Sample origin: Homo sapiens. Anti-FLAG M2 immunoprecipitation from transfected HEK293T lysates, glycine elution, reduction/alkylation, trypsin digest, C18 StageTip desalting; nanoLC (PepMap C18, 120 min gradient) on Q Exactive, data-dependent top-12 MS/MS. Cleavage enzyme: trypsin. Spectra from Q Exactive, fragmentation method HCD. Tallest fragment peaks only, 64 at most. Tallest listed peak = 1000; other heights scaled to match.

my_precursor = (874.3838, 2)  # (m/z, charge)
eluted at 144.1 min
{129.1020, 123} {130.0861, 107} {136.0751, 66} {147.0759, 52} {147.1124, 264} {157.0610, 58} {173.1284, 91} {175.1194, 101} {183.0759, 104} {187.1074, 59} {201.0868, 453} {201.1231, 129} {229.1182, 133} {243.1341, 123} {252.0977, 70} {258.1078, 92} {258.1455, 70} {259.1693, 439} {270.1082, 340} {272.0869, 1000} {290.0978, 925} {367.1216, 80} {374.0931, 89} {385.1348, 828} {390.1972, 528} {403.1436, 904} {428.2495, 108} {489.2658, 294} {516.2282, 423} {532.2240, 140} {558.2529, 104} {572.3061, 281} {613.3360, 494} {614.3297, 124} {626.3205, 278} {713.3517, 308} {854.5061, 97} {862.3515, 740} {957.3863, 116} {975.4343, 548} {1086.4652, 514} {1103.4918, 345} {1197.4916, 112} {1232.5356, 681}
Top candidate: (ac)-ASSDLEQLC(mmts)SHVNEK
Chance of being right: 99%
PTMs: acetylation on the N-terminus and methylthio (MMTS) blocking on C9
Elemental formula: C70H114N20O28S2
Calculated mass: 1746.7553 Da
Observed mass: 1746.753 Da
Order taken from the database: A1-S2, S3-D4, N13-E14
What each peak is:
129.1020	y1-18
130.0861	y1-17
147.1124	y1
183.0759	b2-18
201.0868	b2
201.1231	DL-28 internal
229.1182	DL internal
243.1341	LE internal
258.1078	EQ internal
258.1455	y2-18
270.1082	b3-18
272.0869	SSD-18 internal
290.0978	SSD internal
374.0931	C(mmts)SH internal
385.1348	b4-18
390.1972	y3
403.1436	b4
489.2658	y4
516.2282	b5
626.3205	y5
713.3517	y6
862.3515	y7
975.4343	y8
1086.4652	y9-17
1103.4918	y9
1232.5356	y10